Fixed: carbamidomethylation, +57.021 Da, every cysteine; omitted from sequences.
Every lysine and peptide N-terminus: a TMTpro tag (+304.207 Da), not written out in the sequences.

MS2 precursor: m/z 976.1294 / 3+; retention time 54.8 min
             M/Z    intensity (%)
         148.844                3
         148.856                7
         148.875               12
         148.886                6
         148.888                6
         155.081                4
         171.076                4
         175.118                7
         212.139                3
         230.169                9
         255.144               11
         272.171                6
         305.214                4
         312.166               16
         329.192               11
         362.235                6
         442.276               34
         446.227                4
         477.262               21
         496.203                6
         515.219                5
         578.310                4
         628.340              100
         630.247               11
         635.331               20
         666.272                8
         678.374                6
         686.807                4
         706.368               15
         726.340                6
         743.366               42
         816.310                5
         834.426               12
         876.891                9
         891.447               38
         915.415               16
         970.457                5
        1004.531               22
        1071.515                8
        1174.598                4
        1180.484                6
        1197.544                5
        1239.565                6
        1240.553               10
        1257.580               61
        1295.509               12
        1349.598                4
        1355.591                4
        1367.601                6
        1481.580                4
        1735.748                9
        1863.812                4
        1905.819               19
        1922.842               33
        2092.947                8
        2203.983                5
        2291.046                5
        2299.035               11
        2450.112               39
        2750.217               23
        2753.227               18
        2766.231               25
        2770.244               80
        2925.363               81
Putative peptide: GDTGAQGLP(ox)GPPGEDGERGDDGEIGPR
Match confidence: moderate, 75%
Next best: none of these [very low, 25%]
Observed mass: 2925.366 Da
Ions assigned:
| m/z | ion |
|---|---|
| 155.081 | internal-GP |
| 171.076 | internal-P(ox)G |
| 175.118 | y1 |
| 255.144 | y2-17 |
| 272.171 | y2 |
| 305.214 | whole tag |
| 312.166 | y3-17 |
| 329.192 | y3 |
| 362.235 | b1 |
| 442.276 | y4 |
| 477.262 | b2 |
| 496.203 | internal-PPGED |
| 578.310 | b3 |
| 628.340 | y6 |
| 635.331 | b4 |
| 678.374 | a5 |
| 686.807 | y13^2 |
| 706.368 | b5 |
| 726.340 | y7-17 |
| 743.366 | y7 |
| 834.426 | b6 |
| 876.891 | y17^2 |
| 891.447 | b7 |
| 915.415 | y9 |
| 970.457 | prec-17^3 |
| 1004.531 | b8 |
| 1071.515 | y10 |
| 1174.598 | b10 |
| 1239.565 | y12-18 |
| 1240.553 | y12-17 |
| 1257.580 | y12 |
| 1355.591 | y13-17 |
| 1735.748 | y17-17 |
| 1905.819 | y19-17 |
| 1922.842 | y19 |
| 2092.947 | y21 |
| 2203.983 | y22-17 |
| 2299.035 | b21 |
| 2450.112 | y25 |

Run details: Origin (species): Mus musculus. Sample details: material: chondrocytes; extract: total protein (unenriched); fraction: 05. Proteins were digested with trypsin. Analysis was carried out on Orbitrap Fusion Lumos.